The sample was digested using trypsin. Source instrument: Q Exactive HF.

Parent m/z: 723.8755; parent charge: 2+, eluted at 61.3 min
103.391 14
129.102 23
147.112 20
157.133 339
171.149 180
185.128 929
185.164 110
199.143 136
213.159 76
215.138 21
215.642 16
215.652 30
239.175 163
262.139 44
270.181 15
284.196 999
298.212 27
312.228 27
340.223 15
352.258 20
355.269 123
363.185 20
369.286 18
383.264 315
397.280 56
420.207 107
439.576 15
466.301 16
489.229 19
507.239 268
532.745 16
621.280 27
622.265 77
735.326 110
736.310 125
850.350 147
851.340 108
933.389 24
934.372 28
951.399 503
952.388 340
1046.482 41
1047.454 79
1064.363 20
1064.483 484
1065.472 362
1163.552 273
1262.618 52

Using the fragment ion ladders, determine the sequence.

Precursor m/z 723.8755, charge 2+, neutral mass 1445.736 Da.

From a start of water plus a proton (19.018), the y ions read from the C-terminal end:
y1 147.112: +128.094 = K
y2 262.139: +115.027 = D
y3 363.185: +101.046 = T
y4 420.207: +57.022 = G
y5 507.239: +87.032 = S
y6 621.280: +114.041 = N
y7 735.326: +114.046 = N
y8 850.350: +115.024 = D
y9 951.399: +101.049 = T
y10 1064.483: +113.084 = L/I
y11 1163.552: +99.069 = V
y12 1262.618: +99.066 = V
Going from the last y ion to the whole peptide (MH+): 184.13 = a gap that may be A + L/I (this step gives no order)

b series, reading in from the N-terminus, initial value a proton (1.007):
b2 185.128: +184.121 = a gap that may be A + L/I (this step gives no order)
b3 284.196: +99.068 = V
b4 383.264: +99.068 = V

These singly charged ions give only part of the sequence: {184.121}VVLTDNNSGTDK. Read L as L or I.

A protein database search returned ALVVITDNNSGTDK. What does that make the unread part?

- AL: calculated 184.121, observed 184.121
Calculated mass 1445.736 Da; observed 1445.736 Da.

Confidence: 99%
Matched peaks: 129.102 y1-H2O, 147.112 y1, 157.133 a2, 171.149 int(VV-CO), 185.128 b2, 185.164 int(LV-CO), 199.143 int(VV), 213.159 int(LV), 215.138 int(IT), 262.139 y2, 284.196 b3, 312.228 int(LVV), 355.269 a4, 363.185 y3, 383.264 b4, 420.207 y4, 489.229 y5-H2O, 507.239 y5, 532.745 y10++, 621.280 y6, 735.326 y7, 850.350 y8, 933.389 y9-H2O, 934.372 y9-NH3, 951.399 y9, 1046.482 y10-H2O, 1047.454 y10-NH3, 1064.483 y10, 1163.552 y11, 1262.618 y12